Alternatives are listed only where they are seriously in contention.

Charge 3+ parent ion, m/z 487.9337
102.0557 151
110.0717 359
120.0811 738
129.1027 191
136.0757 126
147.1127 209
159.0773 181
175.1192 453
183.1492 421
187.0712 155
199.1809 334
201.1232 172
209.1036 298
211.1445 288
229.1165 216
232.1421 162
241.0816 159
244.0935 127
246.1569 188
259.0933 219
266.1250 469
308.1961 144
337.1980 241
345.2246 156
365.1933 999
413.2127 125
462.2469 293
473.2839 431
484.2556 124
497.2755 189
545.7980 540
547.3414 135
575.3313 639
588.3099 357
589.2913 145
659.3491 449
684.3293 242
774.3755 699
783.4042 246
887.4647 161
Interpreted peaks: y1+ +R 175.1192 | y2+ +A 246.1569 | y3+ +V 345.2246 | y4+ +Q 473.2839 | y5+ +D 588.3099 | y6+ +A 659.3491 | y7+ +D 774.3755 | y8+ +I 887.4647 | b2+ +AH 209.1036 | b3+ +G 266.1250 | b4+ +V 365.1933 | b5+ +P 462.2469 | b6+ +I 575.3313 | a4+ 337.1980 | internal-DA-CO 159.0773 | internal-PI-CO 183.1492 | internal-DA 187.0712 | internal-ID-CO 201.1232 | internal-PI 211.1445 | internal-ID 229.1165 | internal-DQ 244.0935 | Imm-H 110.0717
Interpretation: AHGVPIIDADQVAR
Confidence: 99%
Molecular formula: C63H104N20O20
Precursor mass error: +3.9 ppm
Intensity explained: 65%
Bond coverage: 12 of 13
Observed mass: 1460.779 Da
Another precursor seems to contribute: EEIPPLVAEAHEK (3+, m/z 487.93): y1+ 147.1127 | b2+ 259.0933 | y3+ 413.2127 | y4+ 484.2556 | y6+ 684.3293 | y7+ 783.4042

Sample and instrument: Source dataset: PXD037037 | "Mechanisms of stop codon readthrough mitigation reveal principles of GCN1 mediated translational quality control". Species listed for the study: Caenorhabditis elegans and Homo sapiens. The digest was prepared with trypsin. Spectra were recorded on Q Exactive HF using HCD fragmentation.